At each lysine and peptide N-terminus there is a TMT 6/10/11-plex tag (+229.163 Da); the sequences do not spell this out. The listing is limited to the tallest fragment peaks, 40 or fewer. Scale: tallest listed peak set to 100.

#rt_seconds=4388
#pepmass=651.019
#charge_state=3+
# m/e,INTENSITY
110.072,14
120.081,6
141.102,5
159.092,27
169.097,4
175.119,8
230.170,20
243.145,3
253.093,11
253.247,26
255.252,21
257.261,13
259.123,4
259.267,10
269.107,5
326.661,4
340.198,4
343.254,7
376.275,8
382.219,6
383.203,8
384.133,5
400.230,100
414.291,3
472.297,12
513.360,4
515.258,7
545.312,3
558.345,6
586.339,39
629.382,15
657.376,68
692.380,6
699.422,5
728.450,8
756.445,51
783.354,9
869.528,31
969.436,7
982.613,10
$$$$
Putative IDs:
1) LENAVLLWMHDPAGR (prob. 99%)
Modifications: only the fixed ones
Monoisotopic mass: 1950.0348 Da
Share of listed intensity explained: 81%
Bonds covered: 12 of 14
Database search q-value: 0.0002
Source protein: Annexin (KIW84_070014, A0A9D4VGM5)
Location: 73-87
Protein's organism: Pisum sativum
Precursor neutral mass: 1950.035 Da
Stretches of unproven order: P12-G14
Peak assignments:
110.072  immonium H
141.102  int PA-CO
159.092  immonium W
169.097  int PA
175.119  y1
230.170  tag ion
253.093  int HD
269.107  int MH
326.661  y6++
343.254  b1
382.219  y4-H2O
383.203  y4-NH3
384.133  int MHD
400.230  y4
472.297  b2
515.258  y5
558.345  a3
586.339  b3
629.382  a4
657.376  b4
728.450  a5
756.445  b5
783.354  y7
869.528  b6
969.436  y8
982.613  b7

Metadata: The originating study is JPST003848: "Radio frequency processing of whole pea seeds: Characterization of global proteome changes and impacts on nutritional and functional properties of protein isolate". Organism(s): Lathyrus oleraceus subsp. oleraceus. Conditions of this sample: material: seed protein isolate. The sample was digested using trypsin. The experiment used Q Exactive as its mass spectrometer.